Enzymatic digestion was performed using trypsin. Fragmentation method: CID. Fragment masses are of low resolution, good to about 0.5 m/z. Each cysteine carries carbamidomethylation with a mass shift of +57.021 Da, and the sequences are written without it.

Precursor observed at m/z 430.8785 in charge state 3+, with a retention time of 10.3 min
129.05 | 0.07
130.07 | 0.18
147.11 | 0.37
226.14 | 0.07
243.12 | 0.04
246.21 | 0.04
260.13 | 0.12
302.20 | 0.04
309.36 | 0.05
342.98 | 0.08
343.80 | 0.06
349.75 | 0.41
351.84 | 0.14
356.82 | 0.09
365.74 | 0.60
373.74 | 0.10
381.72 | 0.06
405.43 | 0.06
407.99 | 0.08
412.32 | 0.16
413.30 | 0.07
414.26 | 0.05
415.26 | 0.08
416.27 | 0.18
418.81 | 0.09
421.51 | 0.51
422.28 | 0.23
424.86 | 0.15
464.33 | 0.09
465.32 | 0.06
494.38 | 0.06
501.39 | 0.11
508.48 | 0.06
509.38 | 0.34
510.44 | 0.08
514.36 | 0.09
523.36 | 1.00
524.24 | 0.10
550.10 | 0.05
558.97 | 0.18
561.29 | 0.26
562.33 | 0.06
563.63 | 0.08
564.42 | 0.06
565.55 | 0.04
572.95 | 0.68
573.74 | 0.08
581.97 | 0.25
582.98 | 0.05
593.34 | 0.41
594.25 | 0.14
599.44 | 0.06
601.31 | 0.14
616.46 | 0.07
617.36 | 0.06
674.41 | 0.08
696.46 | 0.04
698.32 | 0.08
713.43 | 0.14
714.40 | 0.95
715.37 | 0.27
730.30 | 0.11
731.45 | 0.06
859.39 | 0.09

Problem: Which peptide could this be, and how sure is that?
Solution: RYSGEHEWVK
Conf.: 99%
Other possibilities: n/a

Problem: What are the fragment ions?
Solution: 130.07 y1-NH3+; 147.11 y1+; 246.21 y2+; 302.20 b2-H2O+; 349.75 y5++; 356.82 b6-H2O++; 365.74 b6++; 415.26 y3-NH3+; 424.86 p-H2O+++; 464.33 b4+; 514.36 b8-H2O++; 523.36 b8++; 558.97 y9-H2O++; 561.29 y4+; 562.33 y4+ isotope; 572.95 b9++; 593.34 b5+; 594.25 b5+ isotope; 698.32 y5+; 730.30 b6+; 731.45 b6+ isotope; 859.39 b7+

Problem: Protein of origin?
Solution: Glycine cleavage system H protein (gcvH, O32174), residues 8 to 17.

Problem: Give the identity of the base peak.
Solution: m/z: 523.36 | Ion: b8++ | Description: the first 8 residues (RYSGEHEW), charge 2+